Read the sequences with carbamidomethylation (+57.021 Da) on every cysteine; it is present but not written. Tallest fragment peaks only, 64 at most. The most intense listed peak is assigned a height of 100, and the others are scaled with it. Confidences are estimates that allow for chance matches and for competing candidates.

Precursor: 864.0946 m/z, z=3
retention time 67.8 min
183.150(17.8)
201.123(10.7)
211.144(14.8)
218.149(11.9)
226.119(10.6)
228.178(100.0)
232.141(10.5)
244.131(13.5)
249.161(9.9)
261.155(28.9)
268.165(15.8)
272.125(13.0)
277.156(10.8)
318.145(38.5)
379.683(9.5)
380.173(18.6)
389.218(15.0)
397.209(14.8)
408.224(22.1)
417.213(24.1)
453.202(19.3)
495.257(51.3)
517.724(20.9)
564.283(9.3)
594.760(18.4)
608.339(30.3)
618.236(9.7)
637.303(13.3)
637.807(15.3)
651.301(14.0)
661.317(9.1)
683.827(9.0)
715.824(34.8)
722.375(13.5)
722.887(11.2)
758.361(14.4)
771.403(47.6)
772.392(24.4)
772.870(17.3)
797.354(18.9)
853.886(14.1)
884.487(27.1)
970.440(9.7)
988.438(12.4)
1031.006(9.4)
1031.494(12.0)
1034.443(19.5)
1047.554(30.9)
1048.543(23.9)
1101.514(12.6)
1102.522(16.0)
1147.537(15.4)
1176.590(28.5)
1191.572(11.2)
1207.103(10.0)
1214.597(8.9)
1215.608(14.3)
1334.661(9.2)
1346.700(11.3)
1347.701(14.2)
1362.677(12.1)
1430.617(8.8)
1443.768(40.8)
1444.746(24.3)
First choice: IPGYVFGHM(ox)EPGLEYLYLSFNK
Confidence: secure
PTMs: oxidation on M9
Chemical formula: C124H176N26O33S
Error: +0.2 ppm
Intensity explained: 41%
Bond coverage: 13 of 21
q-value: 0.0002
Order not shown by the fragments: I1-P2, Y4-E10, N21-K22
Matched peaks:
183.150	a2
211.144	b2
244.131	y2-NH3
261.155	y2
268.165	b3
318.145	PGY internal
397.209	EPGL internal
408.224	y3
417.213	PGYV internal
495.257	y4
564.283	PGYVF internal
608.339	y5
651.301	b12 2+
722.375	y12 2+
771.403	y6
853.886	b15 2+
884.487	y7
1047.554	y8
1147.537	b10
1176.590	y9
1346.700	y11
1347.701	y11 M+1

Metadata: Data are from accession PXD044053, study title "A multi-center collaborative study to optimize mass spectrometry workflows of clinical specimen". The biological source of the sample is Homo sapiens. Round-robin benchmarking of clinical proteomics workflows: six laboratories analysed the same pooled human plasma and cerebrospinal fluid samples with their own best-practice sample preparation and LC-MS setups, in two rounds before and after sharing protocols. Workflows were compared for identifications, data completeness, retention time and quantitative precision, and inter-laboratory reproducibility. Protease for the digest: trypsin. Fragmentation mode: HCD.